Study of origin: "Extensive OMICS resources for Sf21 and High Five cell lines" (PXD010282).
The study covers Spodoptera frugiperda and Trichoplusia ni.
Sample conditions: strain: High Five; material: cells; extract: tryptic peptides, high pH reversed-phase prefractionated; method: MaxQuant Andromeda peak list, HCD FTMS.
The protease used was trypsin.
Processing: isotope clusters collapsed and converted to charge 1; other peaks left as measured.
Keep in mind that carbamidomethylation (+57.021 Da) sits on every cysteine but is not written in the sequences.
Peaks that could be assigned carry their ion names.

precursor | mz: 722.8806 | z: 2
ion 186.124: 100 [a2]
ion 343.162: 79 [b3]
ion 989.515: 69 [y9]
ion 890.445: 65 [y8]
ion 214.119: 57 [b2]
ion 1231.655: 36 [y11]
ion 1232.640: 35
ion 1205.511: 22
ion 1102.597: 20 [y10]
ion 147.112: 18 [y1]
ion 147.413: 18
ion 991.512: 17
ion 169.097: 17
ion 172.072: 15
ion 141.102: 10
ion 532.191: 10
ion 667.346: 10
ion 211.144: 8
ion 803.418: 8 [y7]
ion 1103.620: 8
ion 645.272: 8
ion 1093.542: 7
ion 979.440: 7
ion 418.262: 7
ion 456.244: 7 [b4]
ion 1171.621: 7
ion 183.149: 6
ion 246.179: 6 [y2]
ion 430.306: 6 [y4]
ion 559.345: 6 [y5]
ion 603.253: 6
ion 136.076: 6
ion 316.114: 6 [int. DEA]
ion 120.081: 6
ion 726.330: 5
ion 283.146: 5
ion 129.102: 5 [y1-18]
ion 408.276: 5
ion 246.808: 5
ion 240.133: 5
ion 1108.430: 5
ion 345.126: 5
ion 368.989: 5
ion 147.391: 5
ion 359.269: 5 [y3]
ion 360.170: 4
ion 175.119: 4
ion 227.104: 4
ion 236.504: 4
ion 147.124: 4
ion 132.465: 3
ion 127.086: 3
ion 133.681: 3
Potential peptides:
  NVEIVSEDEAIVK - 99%
Modified residues: none | Monoisotopic mass: 1443.7457 Da | Error: +0.7 ppm | Explained intensity: 62% | Protein match: Protein KTI12 homolog (LOC113504227, A0A7E5WND8) | Protein positions: 32-44 | Species: Trichoplusia ni | Observed mass: 1443.747 Da | Stretches of unproven order: N1-V2, E7-D8